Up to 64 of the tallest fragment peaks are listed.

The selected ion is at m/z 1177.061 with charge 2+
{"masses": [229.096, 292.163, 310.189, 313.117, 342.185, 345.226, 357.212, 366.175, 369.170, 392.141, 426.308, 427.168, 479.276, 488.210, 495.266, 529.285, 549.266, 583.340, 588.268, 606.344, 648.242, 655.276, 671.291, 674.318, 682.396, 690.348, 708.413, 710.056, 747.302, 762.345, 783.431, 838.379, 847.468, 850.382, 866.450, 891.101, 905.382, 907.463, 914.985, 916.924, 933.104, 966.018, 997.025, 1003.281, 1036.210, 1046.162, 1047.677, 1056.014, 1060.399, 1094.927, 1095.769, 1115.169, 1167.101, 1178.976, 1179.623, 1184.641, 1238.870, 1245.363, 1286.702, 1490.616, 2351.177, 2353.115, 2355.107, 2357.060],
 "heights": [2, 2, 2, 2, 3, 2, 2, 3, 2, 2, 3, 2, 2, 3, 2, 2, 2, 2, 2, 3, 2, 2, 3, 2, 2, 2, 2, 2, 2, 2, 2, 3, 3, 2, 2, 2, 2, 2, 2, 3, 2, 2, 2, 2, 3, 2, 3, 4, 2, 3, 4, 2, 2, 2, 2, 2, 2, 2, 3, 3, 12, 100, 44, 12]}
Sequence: GADC(cam)IMLSGETAKGDYPLEAVR 0.45; or anything else 0.55
Measured neutral mass: 2352.107 Da
Peak assignments: y3 (345.226), b6 (648.242), y7 (847.468), b9 (905.382), precursor (2353.115)

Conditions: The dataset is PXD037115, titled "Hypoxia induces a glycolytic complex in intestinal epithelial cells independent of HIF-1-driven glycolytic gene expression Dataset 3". The sample is from Homo sapiens. Conditions of this sample: strain: Caco-2; material: cells. The proteins underwent trypsin digestion. Recorded on Q Exactive. Processing: isotope clusters collapsed and converted to charge 1; other peaks left as measured.